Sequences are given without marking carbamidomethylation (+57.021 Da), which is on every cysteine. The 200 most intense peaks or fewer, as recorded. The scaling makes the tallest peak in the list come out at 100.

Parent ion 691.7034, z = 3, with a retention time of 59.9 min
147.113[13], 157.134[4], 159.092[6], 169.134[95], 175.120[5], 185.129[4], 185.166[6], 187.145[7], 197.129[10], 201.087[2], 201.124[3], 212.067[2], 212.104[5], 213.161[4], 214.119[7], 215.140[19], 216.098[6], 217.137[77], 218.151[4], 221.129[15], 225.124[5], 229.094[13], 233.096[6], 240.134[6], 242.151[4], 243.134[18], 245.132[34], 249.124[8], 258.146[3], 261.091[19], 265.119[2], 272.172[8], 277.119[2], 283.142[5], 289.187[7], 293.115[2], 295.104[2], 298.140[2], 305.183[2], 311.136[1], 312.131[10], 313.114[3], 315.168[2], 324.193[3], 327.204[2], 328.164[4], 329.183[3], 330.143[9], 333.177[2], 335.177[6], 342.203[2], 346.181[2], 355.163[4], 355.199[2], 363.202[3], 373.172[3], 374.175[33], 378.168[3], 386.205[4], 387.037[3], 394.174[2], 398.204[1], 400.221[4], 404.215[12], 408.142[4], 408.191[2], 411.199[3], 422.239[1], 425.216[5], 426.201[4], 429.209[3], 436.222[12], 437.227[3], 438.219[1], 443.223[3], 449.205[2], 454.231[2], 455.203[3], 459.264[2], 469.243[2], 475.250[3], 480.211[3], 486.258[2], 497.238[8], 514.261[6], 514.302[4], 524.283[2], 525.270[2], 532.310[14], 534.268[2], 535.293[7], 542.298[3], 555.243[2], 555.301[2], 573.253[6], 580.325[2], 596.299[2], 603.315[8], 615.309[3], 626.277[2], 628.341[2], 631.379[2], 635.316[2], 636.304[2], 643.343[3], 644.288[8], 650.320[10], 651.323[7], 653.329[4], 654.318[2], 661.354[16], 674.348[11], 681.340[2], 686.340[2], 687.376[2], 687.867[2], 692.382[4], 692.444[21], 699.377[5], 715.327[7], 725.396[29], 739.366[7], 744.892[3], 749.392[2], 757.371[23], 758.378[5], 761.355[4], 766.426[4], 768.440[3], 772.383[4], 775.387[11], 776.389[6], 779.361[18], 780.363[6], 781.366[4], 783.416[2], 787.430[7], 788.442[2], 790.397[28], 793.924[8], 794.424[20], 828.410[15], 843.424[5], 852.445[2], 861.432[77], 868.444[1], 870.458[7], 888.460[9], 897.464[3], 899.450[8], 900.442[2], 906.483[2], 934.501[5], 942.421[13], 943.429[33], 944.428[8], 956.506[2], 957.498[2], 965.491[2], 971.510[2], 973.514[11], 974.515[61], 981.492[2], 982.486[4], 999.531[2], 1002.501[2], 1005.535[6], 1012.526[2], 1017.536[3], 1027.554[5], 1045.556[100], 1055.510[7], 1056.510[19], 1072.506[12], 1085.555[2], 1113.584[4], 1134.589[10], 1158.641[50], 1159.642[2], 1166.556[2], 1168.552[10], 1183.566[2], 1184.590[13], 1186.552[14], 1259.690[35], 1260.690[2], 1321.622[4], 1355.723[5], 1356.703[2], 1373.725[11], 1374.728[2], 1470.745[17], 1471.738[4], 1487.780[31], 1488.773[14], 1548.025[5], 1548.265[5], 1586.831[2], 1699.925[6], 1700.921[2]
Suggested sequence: LMELVNNTLALAEEKDAAK - almost certain, 99%
Mods: none
Chemical formula: C89H153N23O31S
Bond coverage: 17 of 18
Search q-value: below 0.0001
Order taken from the database: L1-M2
Annotation: 147.113: y(1) | 157.134: int(LA-CO) | 185.129: int(LA) | 185.166: int(LV-CO) | 187.145: int(TL-CO) | 197.129: int(TL-H2O) | 201.087: int(AE) | 201.124: y(2)-NH3 | 213.161: int(LV) | 214.119: int(VN) | 215.140: int(TL) | 216.098: int(NT) | 217.137: a(2) | 218.151: y(2) | 225.124: int(EL-H2O) | 229.094: int(NN) | 233.096: int(ME-CO) | 243.134: int(EL) | 245.132: b(2) | 258.146: y(5)-NH3 2+ | 261.091: int(ME) | 289.187: y(3) | 312.131: int(NNT-H2O) | 315.168: int(KDA) | 324.193: int(ELV-H2O) | 327.204: int(LVN) | 328.164: int(VNN) | 329.183: int(NTL) | 330.143: int(NNT) | 342.203: int(ELV) | 346.181: a(3) | 355.163: int(EKD-H2O) | 373.172: int(EKD) | 374.175: b(3) | 386.205: y(4)-H2O | 400.221: int(NTLA) | 404.215: y(4) | 429.209: int(VNNT) | 443.223: int(NNTL) | 514.302: y(5)-H2O | 532.310: y(5) | 643.343: y(6)-H2O | 661.354: y(6) | 772.383: y(7)-H2O | 790.397: y(7) | 793.924: y(15) 2+ | 843.424: y(8)-H2O | 861.432: y(8) | 906.483: y(17)-NH3 2+ | 956.506: y(9)-H2O | 957.498: y(9)-NH3 | 971.510: y(18)-H2O 2+ | 974.515: y(9) | 1027.554: y(10)-H2O | 1045.556: y(10) | 1158.641: y(11) | 1159.642: y(11) M+1 | 1259.690: y(12) | 1260.690: y(12) M+1 | 1355.723: y(13)-H2O | 1356.703: y(13)-NH3 | 1373.725: y(13) | 1374.728: y(13) M+1 | 1470.745: y(14)-NH3 | 1471.738: y(14)-NH3 M+1 | 1487.780: y(14) | 1488.773: y(14) M+1 | 1586.831: y(15) | 1699.925: y(16) | 1700.921: y(16) M+1
Probably co-isolated: TFEAFLAGAAAADK [z=2] - 249.124: b(2) | 333.177: y(3) | 378.168: b(3) | 449.205: b(4) | 475.250: y(5) | 603.315: y(7) | 674.348: y(8) | 787.430: y(9) | 934.501: y(10) | 1005.535: y(11) | 1134.589: y(12)

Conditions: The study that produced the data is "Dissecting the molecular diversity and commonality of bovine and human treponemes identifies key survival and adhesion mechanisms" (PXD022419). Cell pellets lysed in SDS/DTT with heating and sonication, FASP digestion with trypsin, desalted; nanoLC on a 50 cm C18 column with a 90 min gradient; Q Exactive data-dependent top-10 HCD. The sample: organism: Treponema phagedenis; material: cell pellet. Protease for the digest: trypsin. Run on Q Exactive.